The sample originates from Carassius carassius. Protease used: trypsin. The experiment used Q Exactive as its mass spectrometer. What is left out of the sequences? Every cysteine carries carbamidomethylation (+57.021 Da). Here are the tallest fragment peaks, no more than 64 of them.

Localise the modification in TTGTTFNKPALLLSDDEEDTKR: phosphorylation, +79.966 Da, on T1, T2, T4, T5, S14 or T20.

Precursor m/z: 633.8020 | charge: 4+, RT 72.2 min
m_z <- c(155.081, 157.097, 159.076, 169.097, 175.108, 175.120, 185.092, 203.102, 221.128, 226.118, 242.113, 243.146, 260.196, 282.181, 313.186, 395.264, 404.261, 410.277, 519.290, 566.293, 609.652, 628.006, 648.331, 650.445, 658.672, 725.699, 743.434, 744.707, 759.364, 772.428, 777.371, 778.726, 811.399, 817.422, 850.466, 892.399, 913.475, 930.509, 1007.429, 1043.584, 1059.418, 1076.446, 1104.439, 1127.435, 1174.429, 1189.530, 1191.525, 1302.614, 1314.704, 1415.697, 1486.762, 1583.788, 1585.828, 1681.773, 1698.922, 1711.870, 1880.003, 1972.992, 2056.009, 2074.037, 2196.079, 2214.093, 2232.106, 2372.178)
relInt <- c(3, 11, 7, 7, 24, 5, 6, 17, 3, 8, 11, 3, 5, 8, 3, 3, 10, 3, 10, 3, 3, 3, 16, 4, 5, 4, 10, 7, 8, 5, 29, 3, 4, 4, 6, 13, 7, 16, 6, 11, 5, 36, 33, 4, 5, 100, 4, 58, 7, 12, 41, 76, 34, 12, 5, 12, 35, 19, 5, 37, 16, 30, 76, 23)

y4 at 519.290, y5 at 648.331 and y7 at 892.399 will fit S14 but will not fit T20. Looking at y9 at 1174.429 and y14 at 1681.773, the match is with S14, not with T5. What is seen for y9 at 1174.429 and y14 at 1681.773 fits S14 and does not fit T4. S14 bears the modification, and the peptide is TTGTTFNKPALLLS[+79.9663]DDEEDTKR.

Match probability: 0.99
Peaks accounted for: 175.120 (y1), 404.261 (y3), 519.290 (y4), 648.331 (y5), 777.371 (y6), 892.399 (y7), 1007.429 (y8), 1174.429 (y9), 1681.773 (y14), 203.102 (b2), 759.364 (y6-H2O), 1076.446 (y9-H3PO4), 1189.530 (y10-H3PO4), 1302.614 (y11-H3PO4), 1415.697 (y12-H3PO4), 1486.762 (y13-H3PO4), 1583.788 (y14-H3PO4), 1711.870 (y15-H3PO4), 913.475 (y16-H3PO4^2+), 1972.992 (y17-H3PO4), 2074.037 (y18-H3PO4), 2232.106 (y20-H3PO4), 185.092 (b2-H2O), 242.113 (b3-H2O), 175.108 (a2), 159.076 (internal TG), 169.097 (internal PA), 243.146 (internal NK), 282.181 (internal PAL), 395.264 (internal PALL), 410.277 (internal KPAL)